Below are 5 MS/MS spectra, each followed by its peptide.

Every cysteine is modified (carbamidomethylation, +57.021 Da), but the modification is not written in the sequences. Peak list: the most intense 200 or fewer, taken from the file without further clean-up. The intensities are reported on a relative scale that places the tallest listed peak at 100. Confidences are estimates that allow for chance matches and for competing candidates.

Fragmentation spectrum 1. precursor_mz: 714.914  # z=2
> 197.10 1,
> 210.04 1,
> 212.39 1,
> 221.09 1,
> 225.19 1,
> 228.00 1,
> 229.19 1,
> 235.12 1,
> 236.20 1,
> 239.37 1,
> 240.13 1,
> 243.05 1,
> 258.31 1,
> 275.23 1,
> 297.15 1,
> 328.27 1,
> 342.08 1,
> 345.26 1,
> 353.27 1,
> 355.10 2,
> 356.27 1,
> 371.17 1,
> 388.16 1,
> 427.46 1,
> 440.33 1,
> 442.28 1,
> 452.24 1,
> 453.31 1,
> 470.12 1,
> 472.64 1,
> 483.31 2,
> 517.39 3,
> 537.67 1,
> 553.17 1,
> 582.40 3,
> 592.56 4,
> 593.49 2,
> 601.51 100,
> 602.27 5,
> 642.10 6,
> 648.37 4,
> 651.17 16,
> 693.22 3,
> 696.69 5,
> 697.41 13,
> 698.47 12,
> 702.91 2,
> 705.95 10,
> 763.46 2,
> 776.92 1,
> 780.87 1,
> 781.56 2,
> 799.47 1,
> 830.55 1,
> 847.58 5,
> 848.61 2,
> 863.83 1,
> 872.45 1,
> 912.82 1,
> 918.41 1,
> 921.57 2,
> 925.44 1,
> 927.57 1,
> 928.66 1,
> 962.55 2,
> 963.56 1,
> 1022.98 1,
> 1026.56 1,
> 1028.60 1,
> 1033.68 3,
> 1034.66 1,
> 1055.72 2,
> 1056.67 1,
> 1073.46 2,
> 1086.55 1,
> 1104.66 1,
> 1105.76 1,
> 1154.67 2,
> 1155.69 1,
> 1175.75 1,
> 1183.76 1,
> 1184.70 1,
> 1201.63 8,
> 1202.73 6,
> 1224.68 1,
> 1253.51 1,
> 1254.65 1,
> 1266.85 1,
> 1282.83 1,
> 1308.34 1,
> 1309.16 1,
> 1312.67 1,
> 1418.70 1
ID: KVPAADKAPYLQK [almost certain]
Modifications: none
Elemental formula: C66H109N17O18
Protein match: Histone-lysine N-methyltransferase 2D (KMT2D, O14686)
Location: 2051-2063
Observed mass: 1427.813 Da
What each peak is: 648.37: y5, 847.58: y7, 962.55: y8, 1033.68: y9, 517.39: y9^2+, 1201.63: y11, 601.51: y11^2+, 651.17: y12^2+, 582.40: b6, 592.56: y11-H2O^2+, 705.95: precursor-H2O^2+, 848.61: y7 isotope, 963.56: y8 isotope, 1034.66: y9 isotope, 1202.73: y11 isotope

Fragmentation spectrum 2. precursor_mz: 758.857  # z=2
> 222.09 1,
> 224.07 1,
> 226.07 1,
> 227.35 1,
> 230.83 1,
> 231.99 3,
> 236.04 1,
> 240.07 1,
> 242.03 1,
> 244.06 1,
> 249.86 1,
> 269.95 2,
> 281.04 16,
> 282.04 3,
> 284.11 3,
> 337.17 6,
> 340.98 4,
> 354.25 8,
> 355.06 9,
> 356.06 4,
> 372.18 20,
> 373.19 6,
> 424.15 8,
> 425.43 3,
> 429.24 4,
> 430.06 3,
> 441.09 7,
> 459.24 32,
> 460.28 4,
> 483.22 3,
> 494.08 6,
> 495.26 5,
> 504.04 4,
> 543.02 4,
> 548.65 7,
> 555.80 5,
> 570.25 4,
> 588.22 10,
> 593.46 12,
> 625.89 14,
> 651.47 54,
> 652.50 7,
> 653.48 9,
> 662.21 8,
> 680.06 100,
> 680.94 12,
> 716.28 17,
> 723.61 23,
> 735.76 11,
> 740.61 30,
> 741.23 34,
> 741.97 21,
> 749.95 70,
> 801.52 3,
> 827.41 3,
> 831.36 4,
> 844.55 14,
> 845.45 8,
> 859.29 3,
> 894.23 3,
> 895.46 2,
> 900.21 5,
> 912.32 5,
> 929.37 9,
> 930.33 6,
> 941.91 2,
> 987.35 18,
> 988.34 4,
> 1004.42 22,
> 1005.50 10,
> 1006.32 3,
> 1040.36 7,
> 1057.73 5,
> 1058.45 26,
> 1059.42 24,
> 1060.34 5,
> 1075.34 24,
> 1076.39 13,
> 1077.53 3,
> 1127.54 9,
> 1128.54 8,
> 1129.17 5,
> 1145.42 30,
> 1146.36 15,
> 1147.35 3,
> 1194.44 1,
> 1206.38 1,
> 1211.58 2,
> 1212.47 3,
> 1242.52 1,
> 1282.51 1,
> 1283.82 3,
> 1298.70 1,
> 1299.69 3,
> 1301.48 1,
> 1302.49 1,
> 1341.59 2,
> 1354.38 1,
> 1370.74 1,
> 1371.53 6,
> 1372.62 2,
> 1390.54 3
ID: ASGPEACKQESPQK [almost certain]
Modifications: only the fixed ones
Elemental formula: C61H101N19O24S
Protein match: Protein Daple (CCDC88C, Q9P219)
Location: 1815-1828
Observed mass: 1515.699 Da
What each peak is: 372.18: y3, 459.24: y4, 588.22: y5, 716.28: y6, 844.55: y7, 1004.42: y8, 1075.34: y9, 651.47: y11^2+, 680.06: y12^2+, 723.61: y13^2+, 929.37: b9, 1058.45: b10, 1145.42: b11, 1242.52: b12, 354.25: y3-H2O, 355.06: y3-NH3, 441.09: y4-H2O, 570.25: y5-H2O, 827.41: y7-NH3, 987.35: y8-NH3, 1341.59: y12-NH3, 424.15: b5-H2O, 912.32: b9-NH3, 1040.36: b10-H2O, 1127.54: b11-H2O, 749.95: precursor-H2O^2+, 373.19: y3 isotope, 460.28: y4 isotope, 845.45: y7 isotope, 930.33: b9 isotope, 988.34: y8-NH3 isotope, 1005.50: y8 isotope, 1076.39: y9 isotope, 1128.54: b11-H2O isotope, 1146.36: b11 isotope

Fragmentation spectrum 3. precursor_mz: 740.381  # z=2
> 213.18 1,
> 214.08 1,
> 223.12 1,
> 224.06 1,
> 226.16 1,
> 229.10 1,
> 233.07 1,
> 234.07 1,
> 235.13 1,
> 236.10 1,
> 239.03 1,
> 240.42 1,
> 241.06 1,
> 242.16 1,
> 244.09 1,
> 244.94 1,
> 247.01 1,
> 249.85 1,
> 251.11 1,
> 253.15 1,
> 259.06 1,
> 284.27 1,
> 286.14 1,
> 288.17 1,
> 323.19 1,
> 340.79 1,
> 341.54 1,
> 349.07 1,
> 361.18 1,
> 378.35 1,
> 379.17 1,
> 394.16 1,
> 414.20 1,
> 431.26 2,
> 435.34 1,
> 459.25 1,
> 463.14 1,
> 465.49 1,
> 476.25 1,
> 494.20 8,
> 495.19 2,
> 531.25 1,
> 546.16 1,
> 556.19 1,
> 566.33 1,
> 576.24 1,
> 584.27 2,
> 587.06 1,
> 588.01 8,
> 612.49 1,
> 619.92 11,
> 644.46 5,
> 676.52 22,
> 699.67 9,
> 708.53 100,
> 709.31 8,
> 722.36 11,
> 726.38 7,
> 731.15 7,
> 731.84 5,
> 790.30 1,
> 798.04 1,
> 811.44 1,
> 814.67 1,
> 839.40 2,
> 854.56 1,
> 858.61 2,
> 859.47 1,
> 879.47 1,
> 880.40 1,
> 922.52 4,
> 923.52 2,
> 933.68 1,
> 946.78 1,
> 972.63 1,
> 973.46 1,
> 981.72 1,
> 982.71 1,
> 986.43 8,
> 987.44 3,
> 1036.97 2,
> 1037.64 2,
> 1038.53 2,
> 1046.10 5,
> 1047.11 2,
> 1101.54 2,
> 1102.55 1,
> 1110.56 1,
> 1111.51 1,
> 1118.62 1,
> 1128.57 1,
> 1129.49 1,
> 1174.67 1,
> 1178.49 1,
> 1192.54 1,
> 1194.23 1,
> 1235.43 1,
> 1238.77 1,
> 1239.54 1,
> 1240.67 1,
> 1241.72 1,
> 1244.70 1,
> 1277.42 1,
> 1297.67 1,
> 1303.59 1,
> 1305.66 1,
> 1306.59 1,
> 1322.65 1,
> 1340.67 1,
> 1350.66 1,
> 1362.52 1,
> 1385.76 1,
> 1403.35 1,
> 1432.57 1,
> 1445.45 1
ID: KLHDM(ox)LGPHM(ox)LR [almost certain]
Modifications: oxidation on M5 and oxidation on M10
Elemental formula: C63H106N20O17S2
Protein match: Chromodomain-helicase-DNA-binding protein 4 (CHD4, Q14839)
Location: 945-956
Observed mass: 1478.747 Da
What each peak is: 986.43: y8, 619.92: y10^2+, 676.52: y11^2+, 494.20: b4, 588.01: b10-H2O^2+, 644.46: b11-H2O^2+, 731.15: precursor-H2O^2+, 495.19: b4 isotope, 987.44: y8 isotope

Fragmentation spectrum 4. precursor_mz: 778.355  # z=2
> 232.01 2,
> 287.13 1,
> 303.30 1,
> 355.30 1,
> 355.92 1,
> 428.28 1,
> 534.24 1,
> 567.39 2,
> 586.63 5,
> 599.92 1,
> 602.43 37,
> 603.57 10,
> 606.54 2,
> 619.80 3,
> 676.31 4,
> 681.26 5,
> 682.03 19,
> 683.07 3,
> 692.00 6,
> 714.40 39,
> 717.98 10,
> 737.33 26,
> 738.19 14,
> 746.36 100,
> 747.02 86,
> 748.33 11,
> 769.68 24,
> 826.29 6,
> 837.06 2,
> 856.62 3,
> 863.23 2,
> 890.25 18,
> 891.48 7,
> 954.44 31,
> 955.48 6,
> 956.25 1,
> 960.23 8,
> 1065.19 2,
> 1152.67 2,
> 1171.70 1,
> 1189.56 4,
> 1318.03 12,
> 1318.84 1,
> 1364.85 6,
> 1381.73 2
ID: ECM(ox)VM(ox)RDPTTKR [highly likely]
Modifications: oxidation on M3 and oxidation on M5
Elemental formula: C60H106N20O22S3
Protein match: RNA-binding protein Musashi homolog 2 (MSI2, Q96DH6)
Location: 49-60
Observed mass: 1554.695 Da
What each peak is: 303.30: y2, 602.43: y5, 954.44: b7, 1152.67: b9, 1381.73: b11, 856.62: y7-NH3, 1364.85: b11-NH3, 769.68: precursor-H2O^2+, 603.57: y5 isotope, 955.48: b7 isotope

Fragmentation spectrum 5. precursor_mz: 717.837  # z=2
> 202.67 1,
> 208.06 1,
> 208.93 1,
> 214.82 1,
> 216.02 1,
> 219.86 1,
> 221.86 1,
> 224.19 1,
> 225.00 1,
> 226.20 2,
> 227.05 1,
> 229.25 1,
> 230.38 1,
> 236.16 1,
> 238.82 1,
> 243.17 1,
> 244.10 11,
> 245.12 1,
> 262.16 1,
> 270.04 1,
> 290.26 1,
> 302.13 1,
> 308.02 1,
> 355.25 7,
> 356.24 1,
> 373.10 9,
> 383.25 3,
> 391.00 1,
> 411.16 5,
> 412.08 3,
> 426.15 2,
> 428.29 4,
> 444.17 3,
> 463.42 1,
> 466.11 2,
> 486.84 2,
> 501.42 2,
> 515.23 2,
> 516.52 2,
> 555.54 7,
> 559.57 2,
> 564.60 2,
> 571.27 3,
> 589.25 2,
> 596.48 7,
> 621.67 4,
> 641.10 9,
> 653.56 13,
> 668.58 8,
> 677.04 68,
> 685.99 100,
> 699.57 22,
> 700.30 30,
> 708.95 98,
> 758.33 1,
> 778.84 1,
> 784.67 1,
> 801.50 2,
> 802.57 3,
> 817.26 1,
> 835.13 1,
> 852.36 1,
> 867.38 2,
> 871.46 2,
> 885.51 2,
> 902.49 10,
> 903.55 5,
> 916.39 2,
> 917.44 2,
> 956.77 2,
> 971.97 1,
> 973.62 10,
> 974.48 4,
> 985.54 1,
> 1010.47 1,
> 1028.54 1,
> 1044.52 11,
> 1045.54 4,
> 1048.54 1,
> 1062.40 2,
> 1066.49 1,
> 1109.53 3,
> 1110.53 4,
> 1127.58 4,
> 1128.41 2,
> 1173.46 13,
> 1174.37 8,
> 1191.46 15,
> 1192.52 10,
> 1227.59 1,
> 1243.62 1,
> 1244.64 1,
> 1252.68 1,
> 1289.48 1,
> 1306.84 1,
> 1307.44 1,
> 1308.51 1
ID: ENM(ox)AATNWKEPK [almost certain]
Modifications: oxidation on M3
Elemental formula: C61H95N17O21S
Protein match: Transformation/transcription domain-associated protein (TRRAP, Q9Y4A5)
Location: 1683-1694
Observed mass: 1433.659 Da
What each peak is: 902.49: y7, 973.62: y8, 1044.52: y9, 653.56: y11^2+, 1062.40: b9, 355.25: y3-H2O, 444.17: b4-H2O, 515.23: b5-H2O, 916.39: b8-H2O, 917.44: b8-NH3, 1173.46: b10-H2O, 244.10: b2 or y2, 373.10: b3-H2O or y3, 1191.46: b10 or y10, 708.95: precursor-H2O^2+, 356.24: y3-H2O isotope, 903.55: y7 isotope, 974.48: y8 isotope

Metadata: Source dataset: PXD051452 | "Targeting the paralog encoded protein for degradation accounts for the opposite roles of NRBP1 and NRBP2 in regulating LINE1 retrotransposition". The sample is from Homo sapiens. The proteins were cleaved with trypsin. Fragments were measured at unit resolution, so match them within 0.5 m/z.